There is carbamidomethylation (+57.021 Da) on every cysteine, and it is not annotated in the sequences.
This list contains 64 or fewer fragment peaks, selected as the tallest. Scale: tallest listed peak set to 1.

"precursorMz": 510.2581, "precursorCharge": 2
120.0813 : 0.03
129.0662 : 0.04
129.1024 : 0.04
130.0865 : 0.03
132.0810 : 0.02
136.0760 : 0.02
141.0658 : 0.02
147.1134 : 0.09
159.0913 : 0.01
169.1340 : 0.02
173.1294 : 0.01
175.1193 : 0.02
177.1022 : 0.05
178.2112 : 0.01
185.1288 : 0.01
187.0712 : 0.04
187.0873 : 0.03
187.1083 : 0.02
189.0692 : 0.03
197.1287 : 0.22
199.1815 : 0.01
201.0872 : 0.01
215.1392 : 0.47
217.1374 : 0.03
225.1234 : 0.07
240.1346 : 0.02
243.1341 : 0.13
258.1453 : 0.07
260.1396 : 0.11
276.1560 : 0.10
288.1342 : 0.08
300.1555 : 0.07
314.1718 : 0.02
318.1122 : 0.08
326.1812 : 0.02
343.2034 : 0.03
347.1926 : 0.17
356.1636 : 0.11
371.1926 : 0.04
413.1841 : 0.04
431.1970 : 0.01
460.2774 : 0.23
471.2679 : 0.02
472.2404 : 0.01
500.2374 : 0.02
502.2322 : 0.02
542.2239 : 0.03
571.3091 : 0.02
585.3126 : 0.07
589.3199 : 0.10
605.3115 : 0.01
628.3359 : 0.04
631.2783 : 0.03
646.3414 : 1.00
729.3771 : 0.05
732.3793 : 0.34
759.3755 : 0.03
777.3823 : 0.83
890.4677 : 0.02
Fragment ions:
| m/z | ion |
|---|---|
| 147.1134 | y_1 |
| 276.1560 | y_2 |
| 347.1926 | y_3 |
| 460.2774 | y_4 |
| 589.3199 | y_5 |
| 646.3414 | y_6 |
| 777.3823 | y_7 |
| 890.4677 | y_8 |
| 243.1341 | b_2 |
| 431.1970 | b_4 |
| 129.1024 | y_1-H2O |
| 130.0865 | y_1-NH3 |
| 258.1453 | y_2-H2O |
| 571.3091 | y_5-H2O |
| 628.3359 | y_6-H2O |
| 759.3755 | y_7-H2O |
| 225.1234 | b_2-H2O |
| 356.1636 | b_3-H2O |
| 413.1841 | b_4-H2O |
| 542.2239 | b_5-H2O |
| 215.1392 | a_2 |
| 185.1288 | internal-LA |
| 187.0712 | internal-GE |
| 189.0692 | internal-MG |
| 201.0872 | internal-AE |
| 300.1555 | internal-GEL |
| 314.1718 | internal-ELA |
| 318.1122 | internal-MGE |
| 371.1926 | internal-GELA |
Best candidate: ELMGELAEK
Chance of being right: 99%
Molecular formula: C43H74N10O16S
Precursor mass error: +1.1 ppm
Intensity explained: 74%
Bond coverage: 8 of 8
Order taken from the database: none

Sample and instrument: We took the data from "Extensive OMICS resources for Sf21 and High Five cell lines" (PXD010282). The study covers Spodoptera frugiperda and Trichoplusia ni. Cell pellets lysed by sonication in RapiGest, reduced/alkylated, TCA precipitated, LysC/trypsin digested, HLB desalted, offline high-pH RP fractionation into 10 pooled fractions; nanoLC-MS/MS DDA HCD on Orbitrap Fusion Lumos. Sample details: strain: High Five; material: cells; extract: tryptic peptides, high pH reversed-phase prefractionated; method: MaxQuant Andromeda peak list, HCD FTMS. Digest: trypsin. Fragment m/z values are singly charged equivalents where a charge could be assigned, and as recorded otherwise.